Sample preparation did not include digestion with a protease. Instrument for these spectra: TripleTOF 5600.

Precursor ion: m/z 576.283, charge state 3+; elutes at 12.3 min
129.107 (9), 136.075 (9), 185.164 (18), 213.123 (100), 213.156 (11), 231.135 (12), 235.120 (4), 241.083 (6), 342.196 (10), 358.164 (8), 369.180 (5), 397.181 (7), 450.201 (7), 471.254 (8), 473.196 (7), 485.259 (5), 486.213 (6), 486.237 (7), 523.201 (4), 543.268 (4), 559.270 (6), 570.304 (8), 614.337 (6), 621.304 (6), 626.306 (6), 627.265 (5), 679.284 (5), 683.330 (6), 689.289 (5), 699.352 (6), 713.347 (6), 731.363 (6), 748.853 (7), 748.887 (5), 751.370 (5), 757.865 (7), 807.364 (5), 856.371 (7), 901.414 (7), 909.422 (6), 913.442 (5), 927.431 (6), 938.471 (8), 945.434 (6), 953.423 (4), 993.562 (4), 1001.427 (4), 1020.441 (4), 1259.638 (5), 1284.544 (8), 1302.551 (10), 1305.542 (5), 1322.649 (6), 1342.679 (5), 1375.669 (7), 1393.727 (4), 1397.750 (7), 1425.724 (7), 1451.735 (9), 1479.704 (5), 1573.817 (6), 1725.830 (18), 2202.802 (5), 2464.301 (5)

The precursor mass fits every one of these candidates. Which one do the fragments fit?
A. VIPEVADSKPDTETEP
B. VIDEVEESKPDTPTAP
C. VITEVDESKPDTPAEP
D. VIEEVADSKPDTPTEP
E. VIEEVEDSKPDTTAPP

E = VIEEVEDSKPDTTAPP. b and y ions that find a matching peak: 2 for A, 7 for B, 2 for C, 6 for D and 12 for E.

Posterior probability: 0.99
Annotation:
ion	m/z
y2	213.123
y5	486.237
y9	913.442
b2	213.156
b3	342.196
b4	471.254
b5	570.304
b6	699.352
b8	901.414
b11(2+)	621.304
b12	1342.679
b14(2+)	757.865
b13-18	1425.724
b13-18(2+)	713.347
b14-18(2+)	748.853
a2	185.164
int. EEV	358.164
int. PDTTA	486.213